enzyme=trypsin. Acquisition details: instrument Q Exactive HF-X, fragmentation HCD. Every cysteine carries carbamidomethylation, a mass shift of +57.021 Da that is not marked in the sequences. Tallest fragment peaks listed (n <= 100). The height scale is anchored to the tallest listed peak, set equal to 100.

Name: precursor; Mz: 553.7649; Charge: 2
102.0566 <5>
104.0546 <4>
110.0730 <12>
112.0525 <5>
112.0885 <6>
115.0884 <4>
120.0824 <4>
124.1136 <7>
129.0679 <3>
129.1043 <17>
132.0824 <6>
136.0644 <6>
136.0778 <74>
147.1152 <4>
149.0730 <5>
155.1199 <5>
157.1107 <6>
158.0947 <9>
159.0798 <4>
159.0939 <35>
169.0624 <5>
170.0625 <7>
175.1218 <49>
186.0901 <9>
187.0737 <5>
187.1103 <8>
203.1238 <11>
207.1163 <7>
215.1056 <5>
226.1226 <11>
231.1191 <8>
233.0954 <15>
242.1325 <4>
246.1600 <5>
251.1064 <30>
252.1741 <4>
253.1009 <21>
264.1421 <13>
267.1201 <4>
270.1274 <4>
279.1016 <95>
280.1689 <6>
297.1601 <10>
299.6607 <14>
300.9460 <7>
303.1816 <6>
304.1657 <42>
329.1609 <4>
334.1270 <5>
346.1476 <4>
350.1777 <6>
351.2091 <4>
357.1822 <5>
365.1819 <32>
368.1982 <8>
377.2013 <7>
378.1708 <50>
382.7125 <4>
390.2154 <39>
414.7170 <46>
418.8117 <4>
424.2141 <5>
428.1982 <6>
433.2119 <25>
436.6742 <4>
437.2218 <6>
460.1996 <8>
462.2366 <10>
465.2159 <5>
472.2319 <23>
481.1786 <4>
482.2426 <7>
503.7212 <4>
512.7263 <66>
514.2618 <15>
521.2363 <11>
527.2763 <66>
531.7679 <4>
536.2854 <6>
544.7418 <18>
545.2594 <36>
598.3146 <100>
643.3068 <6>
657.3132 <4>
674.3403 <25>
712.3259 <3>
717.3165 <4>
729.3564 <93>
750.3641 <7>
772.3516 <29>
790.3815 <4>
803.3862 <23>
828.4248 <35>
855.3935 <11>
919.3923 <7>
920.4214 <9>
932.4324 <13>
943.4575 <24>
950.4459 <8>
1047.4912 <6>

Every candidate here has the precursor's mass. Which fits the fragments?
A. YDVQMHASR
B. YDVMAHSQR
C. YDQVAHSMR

B
Number of matched b and y ions: 9 for A, 16 for B and 6 for C.

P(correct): 0.99
Interpreted peaks: imm M at 104.0546 | imm H at 110.0730 | imm R-17 at 112.0885 | imm Y at 136.0778 | y1-18 at 157.1107 | y1-17 at 158.0947 | y1 at 175.1218 | internal-DV-28 at 187.1103 | internal-VM-28 at 203.1238 | internal-DV at 215.1056 | internal-VM at 231.1191 | a2 at 251.1064 | y4^2 at 264.1421 | b2 at 279.1016 | y5^2 at 299.6607 | y2 at 303.1816 | internal-DVM at 346.1476 | a3 at 350.1777 | y6^2 at 365.1819 | b3 at 378.1708 | y3 at 390.2154 | y7^2 at 414.7170 | y8^2 at 472.2319 | y4 at 527.2763 | y5 at 598.3146 | y6-17 at 712.3259 | b6 at 717.3165 | y6 at 729.3564 | y7 at 828.4248 | y8 at 943.4575
Another precursor seems to contribute: WM(ox)EEHMAR, 2+, precursor 553.24. Ions: y2 at 246.1600 | b2 at 334.1270 | y3 at 377.2013 | y4 at 514.2618 | y5 at 643.3068 | y6 at 772.3516 | y7 at 919.3923